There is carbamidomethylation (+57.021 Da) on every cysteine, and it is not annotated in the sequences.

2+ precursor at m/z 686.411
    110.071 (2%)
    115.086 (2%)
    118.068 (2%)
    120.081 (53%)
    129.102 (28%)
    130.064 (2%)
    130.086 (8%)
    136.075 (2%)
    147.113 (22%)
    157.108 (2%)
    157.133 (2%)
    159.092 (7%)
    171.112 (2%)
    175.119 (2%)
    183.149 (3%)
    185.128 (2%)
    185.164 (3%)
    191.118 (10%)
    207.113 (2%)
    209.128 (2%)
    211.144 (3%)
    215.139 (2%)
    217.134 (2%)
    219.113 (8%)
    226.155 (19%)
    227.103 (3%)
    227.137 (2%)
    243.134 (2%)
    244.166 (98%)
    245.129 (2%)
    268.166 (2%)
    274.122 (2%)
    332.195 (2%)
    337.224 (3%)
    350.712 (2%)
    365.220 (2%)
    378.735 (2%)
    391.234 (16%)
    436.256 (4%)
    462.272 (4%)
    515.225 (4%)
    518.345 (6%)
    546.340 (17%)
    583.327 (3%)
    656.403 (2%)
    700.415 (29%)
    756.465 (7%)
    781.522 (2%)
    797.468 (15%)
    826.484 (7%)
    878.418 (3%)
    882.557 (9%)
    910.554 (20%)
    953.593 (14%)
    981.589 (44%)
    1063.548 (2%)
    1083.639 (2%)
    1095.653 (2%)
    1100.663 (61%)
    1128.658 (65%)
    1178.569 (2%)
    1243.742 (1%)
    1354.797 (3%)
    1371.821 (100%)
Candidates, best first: {"RLYIPGPLAFPK": 0.99}
Theoretical neutral mass: 1370.8074 Da
Intensity explained: 91%
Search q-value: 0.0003
Species: Brachypodium distachyon
Order taken from the database: R1-I4
What each peak is:
    110.071 (2%) <?>
    115.086 (2%) <?>
    118.068 (2%) <?>
    120.081 (53%) <Imm-F>
    129.102 (28%) <y1-H2O>
    130.064 (2%) <?>
    130.086 (8%) <y1-NH3>
    136.075 (2%) <Imm-Y>
    147.113 (22%) <y1>
    157.108 (2%) <?>
    157.133 (2%) <internal LA-CO>
    159.092 (7%) <?>
    171.112 (2%) <?>
    175.119 (2%) <?>
    183.149 (3%) <internal IP-CO>
    185.128 (2%) <internal LA>
    185.164 (3%) <?>
    191.118 (10%) <internal AF-CO>
    207.113 (2%) <?>
    209.128 (2%) <?>
    211.144 (3%) <internal IP>
    215.139 (2%) <?>
    217.134 (2%) <internal FP-CO>
    219.113 (8%) <internal AF>
    226.155 (19%) <y2-H2O>
    227.103 (3%) <?>
    227.137 (2%) <y2-NH3>
    243.134 (2%) <?>
    244.166 (98%) <y2>
    245.129 (2%) <internal FP>
    268.166 (2%) <internal IPG>
    274.122 (2%) <?>
    332.195 (2%) <internal LAF>
    337.224 (3%) <?>
    350.712 (2%) <b6^2>
    365.220 (2%) <y7^2>
    378.735 (2%) <?>
    391.234 (16%) <y3>
    436.256 (4%) <internal PGPLA>
    462.272 (4%) <y4>
    515.225 (4%) <?>
    518.345 (6%) <a4>
    546.340 (17%) <b4>
    583.327 (3%) <internal PGPLAF>
    656.403 (2%) <?>
    700.415 (29%) <b6>
    756.465 (7%) <?>
    781.522 (2%) <?>
    797.468 (15%) <b7>
    826.484 (7%) <y8>
    878.418 (3%) <?>
    882.557 (9%) <a8>
    910.554 (20%) <b8>
    953.593 (14%) <a9>
    981.589 (44%) <b9>
    1063.548 (2%) <?>
    1083.639 (2%) <?>
    1095.653 (2%) <?>
    1100.663 (61%) <a10>
    1128.658 (65%) <b10>
    1178.569 (2%) <?>
    1243.742 (1%) <?>
    1354.797 (3%) <?>
    1371.821 (100%) <prec>

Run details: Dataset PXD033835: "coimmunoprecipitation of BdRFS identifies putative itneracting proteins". Source species: Brachypodium distachyon. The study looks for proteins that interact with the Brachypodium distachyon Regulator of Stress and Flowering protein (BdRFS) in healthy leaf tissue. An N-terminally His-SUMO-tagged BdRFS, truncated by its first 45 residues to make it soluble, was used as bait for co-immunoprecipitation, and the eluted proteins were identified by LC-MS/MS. Sample conditions: material: leaf; health: healthy; extract: co-immunoprecipitation eluate, in-gel trypsin digest. Digested with trypsin. Spectra from Q Exactive HF. The software merged each recognised isotope cluster into one peak at charge 1.